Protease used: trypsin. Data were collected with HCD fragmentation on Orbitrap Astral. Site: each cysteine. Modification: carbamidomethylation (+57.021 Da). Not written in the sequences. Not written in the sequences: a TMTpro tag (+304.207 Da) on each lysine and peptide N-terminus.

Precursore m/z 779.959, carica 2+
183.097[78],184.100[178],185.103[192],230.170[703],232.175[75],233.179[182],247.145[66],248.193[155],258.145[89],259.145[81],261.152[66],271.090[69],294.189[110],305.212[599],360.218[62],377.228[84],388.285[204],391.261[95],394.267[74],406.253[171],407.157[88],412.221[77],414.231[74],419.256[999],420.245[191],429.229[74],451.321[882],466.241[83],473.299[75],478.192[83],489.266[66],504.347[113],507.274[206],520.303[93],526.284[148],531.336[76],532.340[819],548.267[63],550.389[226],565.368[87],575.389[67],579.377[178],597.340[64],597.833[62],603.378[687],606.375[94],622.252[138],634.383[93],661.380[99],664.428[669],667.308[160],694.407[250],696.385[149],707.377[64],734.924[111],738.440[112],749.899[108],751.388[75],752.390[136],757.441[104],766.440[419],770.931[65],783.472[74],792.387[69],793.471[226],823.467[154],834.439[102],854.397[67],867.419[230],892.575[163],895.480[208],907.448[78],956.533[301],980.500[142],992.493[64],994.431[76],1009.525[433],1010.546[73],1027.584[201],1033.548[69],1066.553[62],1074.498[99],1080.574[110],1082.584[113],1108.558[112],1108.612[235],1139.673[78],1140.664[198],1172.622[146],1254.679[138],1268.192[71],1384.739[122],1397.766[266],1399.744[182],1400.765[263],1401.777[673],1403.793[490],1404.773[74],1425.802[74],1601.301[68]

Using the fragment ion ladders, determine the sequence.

The precursor has m/z 779.959 and charge 2+, which gives a neutral mass of 1557.903 Da.

Beginning at water plus a proton (19.018), read the y ions from the C-terminus:
y1 451.321: +432.303 = K(+304.21)
y2 550.389: +99.068 = V
y3 664.428: +114.039 = N
y4 793.471: +129.043 = E
y5 956.533: +163.062 = Y
y6 1027.584: +71.051 = A
y7 1140.664: +113.080 = L/I
MH+ - last y ion: 418.25 = N with the terminal +304.21

Starting from a proton (1.007), the b series reads from the N-terminus:
b1 419.256: +418.249 = N with the terminal +304.21
b2 532.340: +113.084 = L/I
b3 603.378: +71.038 = A
b4 766.440: +163.062 = Y
b5 895.480: +129.040 = E
b6 1009.525: +114.045 = N
Step from the final b ion to the whole peptide (MH+ - H2O): 531.38 = a gap (could be K(+304.21) + V, in either order)

matched_peptide = NLAYENVK; calculated_mass = 1557.901 Da. The ladders do not distinguish L from I.

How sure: very high
Explained peaks:
y1: 451.321
y2: 550.389
y3: 664.428
y4: 793.471
y5: 956.533
y6: 1027.584
y7: 1140.664
b1: 419.256
b2: 532.340
b3: 603.378
b4: 766.440
b5: 895.480
b6: 1009.525
y6-NH3: 1010.546
b6-NH3: 992.493
a1: 391.261
a2: 504.347
a3: 575.389
a4: 738.440
int. YEN: 407.157
int. AYEN: 478.192
cleaved tag: 305.212